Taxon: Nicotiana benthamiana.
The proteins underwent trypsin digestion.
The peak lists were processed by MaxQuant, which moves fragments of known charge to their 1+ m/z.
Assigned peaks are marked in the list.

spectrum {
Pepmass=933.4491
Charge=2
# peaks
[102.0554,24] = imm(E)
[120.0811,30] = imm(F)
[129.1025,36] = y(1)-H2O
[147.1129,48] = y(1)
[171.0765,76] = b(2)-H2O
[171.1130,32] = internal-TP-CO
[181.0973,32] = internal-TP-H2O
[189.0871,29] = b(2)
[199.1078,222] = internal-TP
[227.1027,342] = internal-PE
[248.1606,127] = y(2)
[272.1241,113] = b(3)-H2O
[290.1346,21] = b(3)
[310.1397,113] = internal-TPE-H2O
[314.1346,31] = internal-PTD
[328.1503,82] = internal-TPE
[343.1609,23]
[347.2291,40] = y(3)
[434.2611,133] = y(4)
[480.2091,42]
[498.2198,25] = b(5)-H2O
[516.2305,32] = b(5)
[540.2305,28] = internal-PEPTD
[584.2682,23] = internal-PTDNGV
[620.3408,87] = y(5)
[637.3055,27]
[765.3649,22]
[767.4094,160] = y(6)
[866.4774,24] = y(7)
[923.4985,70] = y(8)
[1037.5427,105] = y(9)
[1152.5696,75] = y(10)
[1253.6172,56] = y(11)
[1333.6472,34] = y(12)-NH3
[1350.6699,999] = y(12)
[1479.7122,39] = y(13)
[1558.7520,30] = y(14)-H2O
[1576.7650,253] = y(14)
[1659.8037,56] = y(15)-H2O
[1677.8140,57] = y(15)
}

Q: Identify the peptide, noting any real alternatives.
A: TSTPEPTDNGVFWSVTK
Probability: 99%